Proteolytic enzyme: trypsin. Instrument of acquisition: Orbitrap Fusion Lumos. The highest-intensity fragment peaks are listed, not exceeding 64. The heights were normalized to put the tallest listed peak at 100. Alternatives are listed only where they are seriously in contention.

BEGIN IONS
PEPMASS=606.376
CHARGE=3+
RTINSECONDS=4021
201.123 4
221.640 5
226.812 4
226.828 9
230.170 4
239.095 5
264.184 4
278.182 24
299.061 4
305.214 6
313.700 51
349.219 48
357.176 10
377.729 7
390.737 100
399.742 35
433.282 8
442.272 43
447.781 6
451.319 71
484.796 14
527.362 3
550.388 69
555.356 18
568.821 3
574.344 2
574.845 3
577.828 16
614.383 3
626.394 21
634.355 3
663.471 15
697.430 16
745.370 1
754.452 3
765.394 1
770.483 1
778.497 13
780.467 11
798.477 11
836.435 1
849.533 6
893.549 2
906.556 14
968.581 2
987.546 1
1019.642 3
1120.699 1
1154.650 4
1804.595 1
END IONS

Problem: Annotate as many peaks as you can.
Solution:
y1 +K(tmtpro) 451.319
y2 +V 550.388
y3 +I 663.471
y4 +D 778.497
y5 +A 849.533
y6 +G 906.556
y7 +I 1019.642
b1 +(tmtpro)-H 442.272
b1^2+ 221.640
b2 +L 555.356
b2^2+ 278.182
b3 +A 626.394
b3^2+ 313.700
b4 +A 697.430
b4^2+ 349.219
b5 +T 798.477
b5^2+ 399.742
b7 +IG 968.581
b7^2+ 484.796
b9 +AD 1154.650
b9^2+ 577.828
b5-H2O 780.467
b5-H2O^2+ 390.737
b6-H2O 893.549
b9-H2O^2+ 568.821
a2 527.362
a5 770.483
int(IGAD) 357.176
whole tag 305.214

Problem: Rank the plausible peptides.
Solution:
- (tmtpro)-HLAATIGADIVK(tmtpro) (99%)